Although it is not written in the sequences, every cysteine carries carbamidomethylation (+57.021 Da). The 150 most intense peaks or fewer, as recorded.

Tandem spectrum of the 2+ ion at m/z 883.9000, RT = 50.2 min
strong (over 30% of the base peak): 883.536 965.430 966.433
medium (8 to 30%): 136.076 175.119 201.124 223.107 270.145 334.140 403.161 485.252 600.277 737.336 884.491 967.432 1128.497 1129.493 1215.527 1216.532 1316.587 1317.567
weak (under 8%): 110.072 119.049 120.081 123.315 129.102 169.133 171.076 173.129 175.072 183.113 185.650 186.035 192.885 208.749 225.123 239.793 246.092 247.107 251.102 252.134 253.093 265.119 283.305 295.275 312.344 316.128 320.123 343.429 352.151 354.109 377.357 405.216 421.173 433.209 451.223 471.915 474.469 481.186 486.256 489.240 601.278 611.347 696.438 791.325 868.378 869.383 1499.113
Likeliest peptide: ISSYTSYPMHDFYR (confidence 99%)
Modified residues: none | Monoisotopic mass: 1765.7770 Da | Precursor error: +4.8 ppm | Matched intensity: 75% | Cleavages seen: 10 of 13 | Protein match: F-box only protein 11 (FBXO11, Q86XK2) | Position in protein: 839-852 | Organism: Homo sapiens | Precursor neutral mass: 1765.785 Da | Order not fixed by the main ion series: I1-S2, S3-Y4, F12-Y13
Fragment assignments: y7 965.430, y7 isotope 966.433, y3 485.252, imm Y 136.076, y9 1215.527, y8 1128.497, int(SY-CO) 223.107, y9 isotope 1216.532, b3-H2O 270.145, y1 175.119, y4 600.277, y5 737.336, y8 isotope 1129.493, y7 2nd isotope 967.432, int(SYT-H2O) 334.140, b2 201.124, y10 1316.587, b2-H2O 183.113, y6 868.378, imm H 110.072, int(PMHD) 481.186, int(SY) 251.102, b4-H2O 433.209, y3 isotope 486.256, int(SYT) 352.151, int(PMHDFY) 791.325, int(YT-H2O) 247.107, imm F 120.081, int(YT) 265.119, y6 isotope 869.383, y4 isotope 601.278, a2 173.129, int(HD) 253.093, b4 451.223, int(SS) 175.072

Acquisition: Species of origin: Homo sapiens. The protein sample was treated with trypsin for digestion. Ions fragmented via HCD.